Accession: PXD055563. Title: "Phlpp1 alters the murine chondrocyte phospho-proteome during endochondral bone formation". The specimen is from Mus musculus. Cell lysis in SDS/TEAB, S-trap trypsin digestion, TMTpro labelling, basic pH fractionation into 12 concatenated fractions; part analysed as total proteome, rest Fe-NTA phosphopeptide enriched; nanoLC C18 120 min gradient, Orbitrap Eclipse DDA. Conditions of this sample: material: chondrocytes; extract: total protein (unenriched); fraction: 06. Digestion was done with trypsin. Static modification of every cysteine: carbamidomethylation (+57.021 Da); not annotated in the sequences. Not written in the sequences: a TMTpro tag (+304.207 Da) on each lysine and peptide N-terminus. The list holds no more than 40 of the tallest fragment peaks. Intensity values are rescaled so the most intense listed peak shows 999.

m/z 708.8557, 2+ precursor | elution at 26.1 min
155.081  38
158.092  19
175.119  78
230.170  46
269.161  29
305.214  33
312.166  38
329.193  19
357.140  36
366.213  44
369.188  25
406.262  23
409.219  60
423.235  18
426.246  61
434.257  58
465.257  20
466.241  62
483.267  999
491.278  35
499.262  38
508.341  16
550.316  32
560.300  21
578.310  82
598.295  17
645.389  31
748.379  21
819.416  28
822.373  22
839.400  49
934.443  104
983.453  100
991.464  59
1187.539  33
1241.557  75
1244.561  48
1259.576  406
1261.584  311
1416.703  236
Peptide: EGSP(+15.99)GADGPPGR (likely, 75%) / something unlisted (unlikely, 25%)
Precursor neutral mass: 1415.697 Da
Peak labels: [(483.267, "y5"), (1416.703, "p"), (934.443, "b7"), (983.453, "y11"), (578.310, "b3"), (175.119, "y1"), (466.241, "y5-NH3"), (426.246, "y4"), (409.219, "y4-NH3"), (991.464, "b8"), (434.257, "b1"), (839.400, "y9"), (312.166, "y3-NH3"), (155.081, "GP internal"), (357.140, "P(+15.99)GAD internal"), (491.278, "b2"), (305.214, "intact tag"), (550.316, "a3"), (819.416, "b6"), (406.262, "a1"), (822.373, "y9-NH3"), (560.300, "b3-H2O"), (748.379, "b5"), (158.092, "y1-NH3"), (329.193, "y3"), (598.295, "y6")]